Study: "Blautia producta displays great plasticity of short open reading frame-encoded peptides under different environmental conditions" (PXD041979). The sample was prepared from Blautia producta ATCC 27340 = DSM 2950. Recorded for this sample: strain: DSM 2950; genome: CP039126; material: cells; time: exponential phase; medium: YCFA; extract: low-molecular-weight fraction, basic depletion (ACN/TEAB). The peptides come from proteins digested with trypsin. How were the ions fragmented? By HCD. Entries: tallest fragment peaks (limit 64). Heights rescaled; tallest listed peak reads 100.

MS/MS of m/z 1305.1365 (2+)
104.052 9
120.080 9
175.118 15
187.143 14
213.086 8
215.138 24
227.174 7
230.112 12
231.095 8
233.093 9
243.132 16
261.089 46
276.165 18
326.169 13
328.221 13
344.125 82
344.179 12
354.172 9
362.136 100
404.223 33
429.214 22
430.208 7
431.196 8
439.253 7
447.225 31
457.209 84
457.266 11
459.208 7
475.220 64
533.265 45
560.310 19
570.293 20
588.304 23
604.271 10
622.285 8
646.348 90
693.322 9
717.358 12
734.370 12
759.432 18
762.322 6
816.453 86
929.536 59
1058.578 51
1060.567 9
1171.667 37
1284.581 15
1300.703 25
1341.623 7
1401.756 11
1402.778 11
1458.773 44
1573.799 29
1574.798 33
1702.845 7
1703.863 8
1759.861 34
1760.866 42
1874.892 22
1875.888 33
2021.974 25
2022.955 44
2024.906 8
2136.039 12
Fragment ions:
362.136	b3
646.348	y5
816.453	y7
457.209	b4-H2O
344.125	b3-H2O
475.220	b4
929.536	y8
1058.578	y9
261.089	b2
533.265	y4
1458.773	y13
1760.866	y16 13C
1171.667	y10
1759.861	y16
1875.888	y17 13C
404.223	y3
1574.798	y14 13C
447.225	a4
1573.799	y14
1300.703	y11
215.138	int(TI)
588.304	b5
1874.892	y17
570.293	b5-H2O
560.310	a5
759.432	y6
276.165	y2
243.132	int(EL)
175.118	y1
187.143	int(TI-CO)
328.221	int(TII)
326.169	int(ETI-H2O)
230.112	int(QT)
344.179	int(ETI)
717.358	b6-H2O
457.266	int(ETII)
1401.756	y12
104.052	imm(M)
120.080	imm(F)
233.093	a2
1703.863	y15 13C
213.086	int(ET-H2O)
231.095	int(ET)
227.174	int(II)
1702.845	y15
Ranking:
#1 METIIFDGEDGTELELGILEQTR (99%)
Calculated mass: 2608.2578 Da
Matched intensity: 85%
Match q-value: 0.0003
Protein: DUF1292 domain-containing protein (GXM18_20590, A0ABX6JC28)
Protein positions: 1-23
Organism: Blautia producta
Order taken from the database: M1-E2